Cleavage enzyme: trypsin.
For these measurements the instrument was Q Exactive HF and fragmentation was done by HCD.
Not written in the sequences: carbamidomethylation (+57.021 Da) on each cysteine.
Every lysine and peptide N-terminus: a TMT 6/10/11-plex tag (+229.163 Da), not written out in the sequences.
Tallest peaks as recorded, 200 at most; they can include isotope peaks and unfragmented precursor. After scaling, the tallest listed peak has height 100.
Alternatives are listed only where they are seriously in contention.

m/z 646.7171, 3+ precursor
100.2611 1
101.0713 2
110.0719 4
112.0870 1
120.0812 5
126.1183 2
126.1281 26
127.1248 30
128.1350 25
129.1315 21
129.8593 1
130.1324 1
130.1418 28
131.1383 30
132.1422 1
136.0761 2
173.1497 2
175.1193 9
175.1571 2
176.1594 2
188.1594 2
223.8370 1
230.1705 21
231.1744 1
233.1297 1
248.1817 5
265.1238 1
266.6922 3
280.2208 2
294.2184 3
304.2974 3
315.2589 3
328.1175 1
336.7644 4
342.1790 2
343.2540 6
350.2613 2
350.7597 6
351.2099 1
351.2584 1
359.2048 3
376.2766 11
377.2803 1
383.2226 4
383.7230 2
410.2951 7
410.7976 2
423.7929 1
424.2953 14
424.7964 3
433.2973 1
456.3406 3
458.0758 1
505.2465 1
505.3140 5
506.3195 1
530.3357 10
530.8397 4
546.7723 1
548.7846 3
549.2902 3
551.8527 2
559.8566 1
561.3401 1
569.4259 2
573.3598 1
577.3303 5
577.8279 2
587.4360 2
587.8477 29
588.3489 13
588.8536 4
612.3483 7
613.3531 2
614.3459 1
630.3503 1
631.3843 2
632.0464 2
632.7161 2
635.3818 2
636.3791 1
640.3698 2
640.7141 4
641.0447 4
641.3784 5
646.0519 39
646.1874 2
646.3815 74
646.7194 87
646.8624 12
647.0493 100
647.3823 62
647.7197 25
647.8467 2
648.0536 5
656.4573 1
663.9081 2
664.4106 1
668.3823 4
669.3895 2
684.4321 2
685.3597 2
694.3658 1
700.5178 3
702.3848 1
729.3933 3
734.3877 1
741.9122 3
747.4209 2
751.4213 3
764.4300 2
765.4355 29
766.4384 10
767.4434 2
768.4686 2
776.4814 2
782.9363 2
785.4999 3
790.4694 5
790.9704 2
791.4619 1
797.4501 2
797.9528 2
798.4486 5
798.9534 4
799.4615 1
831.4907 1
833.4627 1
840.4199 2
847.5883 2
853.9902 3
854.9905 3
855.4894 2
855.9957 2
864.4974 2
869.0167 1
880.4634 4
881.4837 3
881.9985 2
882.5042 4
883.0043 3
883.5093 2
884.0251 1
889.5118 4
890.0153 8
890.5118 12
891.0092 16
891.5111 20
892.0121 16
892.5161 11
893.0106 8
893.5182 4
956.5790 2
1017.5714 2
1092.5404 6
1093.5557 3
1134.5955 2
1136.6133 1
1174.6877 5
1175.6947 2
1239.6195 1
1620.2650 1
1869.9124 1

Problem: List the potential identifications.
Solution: LLISEGNTLRPGVPSR
Certainty: high, 99%

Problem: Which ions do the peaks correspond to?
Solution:
| m/z | ion |
|---|---|
| 647.0493 | p³⁺ 13C |
| 646.7194 | p³⁺ |
| 647.3823 | p³⁺ 13C2 |
| 131.1383 | reporter ion |
| 127.1248 | reporter ion |
| 130.1418 | reporter ion |
| 126.1281 | reporter ion |
| 128.1350 | reporter ion |
| 647.7197 | p³⁺ 13C3 |
| 230.1705 | whole tag |
| 129.1315 | reporter ion |
| 175.1193 | y1 |
| 612.3483 | y6 |
| 343.2540 | b1 |
| 577.3303 | y11²⁺ |
| 641.3784 | p-H2O³⁺ 13C2 |
| 790.4694 | b13²⁺ |
| 798.4486 | y15²⁺ |
| 882.5042 | b15²⁺ |
| 641.0447 | p-H2O³⁺ 13C |
| 640.7141 | p-H2O³⁺ |
| 798.9534 | y15²⁺ 13C |
| 883.0043 | b15²⁺ 13C |
| 456.3406 | b2 |
| 751.4213 | y7-NH3 |
| 359.2048 | y3 |
| 315.2589 | a1 |
| 785.4999 | b5 |
| 741.9122 | y14²⁺ |
| 569.4259 | b3 |
| 577.8279 | y11²⁺ 13C |
| 790.9704 | b13²⁺ 13C |
| 613.3531 | y6 13C |
| 342.1790 | y3-NH3 |
| 126.1183 | reporter ion |
| 864.4974 | y8-NH3 |
| 883.5093 | b15²⁺ 13C2 |
| 685.3597 | y13²⁺ |
| 956.5790 | b7 |
| 663.9081 | b10²⁺ |
| 799.4615 | y15²⁺ 13C2 |
| 1136.6133 | y11-NH3 |
| 130.1324 | reporter ion |
| 231.1744 | whole tag 13C |
| 664.4106 | b10²⁺ 13C |
| 656.4573 | b4 |
| 112.0870 | imm(R-NH3) |
| 132.1422 | reporter ion 13C |

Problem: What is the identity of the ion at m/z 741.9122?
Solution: The m/z 741.9122 peak is y14²⁺, meaning the last 14 residues (ISEGNTLRPGVPSR), charge 2+.